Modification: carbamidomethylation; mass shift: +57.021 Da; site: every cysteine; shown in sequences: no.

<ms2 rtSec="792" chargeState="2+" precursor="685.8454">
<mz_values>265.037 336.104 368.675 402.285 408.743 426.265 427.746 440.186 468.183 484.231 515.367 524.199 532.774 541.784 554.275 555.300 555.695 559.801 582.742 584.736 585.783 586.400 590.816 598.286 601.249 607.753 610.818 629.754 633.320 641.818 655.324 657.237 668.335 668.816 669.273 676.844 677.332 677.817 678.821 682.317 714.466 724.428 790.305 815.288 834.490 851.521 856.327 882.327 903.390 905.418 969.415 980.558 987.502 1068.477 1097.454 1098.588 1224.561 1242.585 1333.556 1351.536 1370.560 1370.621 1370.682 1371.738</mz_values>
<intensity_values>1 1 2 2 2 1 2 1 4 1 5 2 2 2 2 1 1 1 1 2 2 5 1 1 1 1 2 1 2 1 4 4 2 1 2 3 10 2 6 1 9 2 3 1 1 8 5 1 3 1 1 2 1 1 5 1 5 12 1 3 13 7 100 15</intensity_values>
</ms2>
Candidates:
  CTEEHQAIVRK - firm
Modifications: only the fixed ones; Monoisotopic mass: 1369.6772 Da; Explained intensity: 56%; Measured neutral mass: 1369.676 Da
Ions assigned:
* 402.285 = y3
* 426.265 = y7++
* 515.367 = y4
* 555.300 = y9++
* 586.400 = y5
* 657.237 = b5
* 676.844 = prec-H2O++
* 677.332 = prec-NH3++
* 714.466 = y6
* 834.490 = y7-NH3
* 851.521 = y7
* 856.327 = b7
* 969.415 = b8
* 980.558 = y8
* 1068.477 = b9
* 1224.561 = b10
* 1370.682 = prec

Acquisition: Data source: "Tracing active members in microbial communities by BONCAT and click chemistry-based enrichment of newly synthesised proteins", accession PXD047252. The study's record names Saccharomyces cerevisiae and Escherichia coli str. K-12 substr. W3110. Sample details: extract: newly synthesised protein eluate (amino acid-blocked streptavidin beads). Digestion was done with trypsin. Mass spectrometer used: Bruker Daltonics timsTOF series.